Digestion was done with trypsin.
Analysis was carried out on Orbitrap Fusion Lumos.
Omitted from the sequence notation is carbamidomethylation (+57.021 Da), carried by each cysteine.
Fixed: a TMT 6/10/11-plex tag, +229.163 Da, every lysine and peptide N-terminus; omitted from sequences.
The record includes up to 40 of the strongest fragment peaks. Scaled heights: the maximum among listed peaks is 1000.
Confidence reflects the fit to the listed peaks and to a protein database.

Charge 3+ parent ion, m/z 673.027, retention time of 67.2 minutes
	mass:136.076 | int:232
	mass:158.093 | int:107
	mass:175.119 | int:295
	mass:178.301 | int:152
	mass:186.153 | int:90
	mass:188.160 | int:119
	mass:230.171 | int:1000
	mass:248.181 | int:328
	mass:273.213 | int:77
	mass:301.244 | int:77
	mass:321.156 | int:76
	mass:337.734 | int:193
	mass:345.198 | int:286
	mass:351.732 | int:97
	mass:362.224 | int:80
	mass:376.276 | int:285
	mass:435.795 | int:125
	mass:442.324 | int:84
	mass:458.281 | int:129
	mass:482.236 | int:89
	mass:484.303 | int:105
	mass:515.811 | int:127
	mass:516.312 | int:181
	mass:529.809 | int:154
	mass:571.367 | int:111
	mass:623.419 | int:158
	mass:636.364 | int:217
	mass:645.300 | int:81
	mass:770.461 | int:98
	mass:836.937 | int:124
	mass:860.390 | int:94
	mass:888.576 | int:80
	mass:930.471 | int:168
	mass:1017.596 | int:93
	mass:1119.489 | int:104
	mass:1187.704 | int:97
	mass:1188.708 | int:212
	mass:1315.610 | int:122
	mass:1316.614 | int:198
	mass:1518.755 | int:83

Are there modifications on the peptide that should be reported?
No modifications to list.

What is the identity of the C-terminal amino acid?
R, that is, arginine.

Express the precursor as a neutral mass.
The calculation (m/z − 1.00728) × 3 returns 2016.059 Da.

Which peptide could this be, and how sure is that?
* DKPVCVNTYGSYR (high)

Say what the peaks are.
ion	m/z
Y immonium	136.076
y1-NH3	158.093
y1	175.119
cleaved tag	230.171
y2-NH3	321.156
b1	345.198
b2^2+	351.732
y4	482.236
b5^2+	529.809
b7^2+	636.364
y5	645.300
y12^2+	836.937
y7	860.390
y9	1119.489
y11	1315.610

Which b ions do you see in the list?
b1, b2, b5 and b7.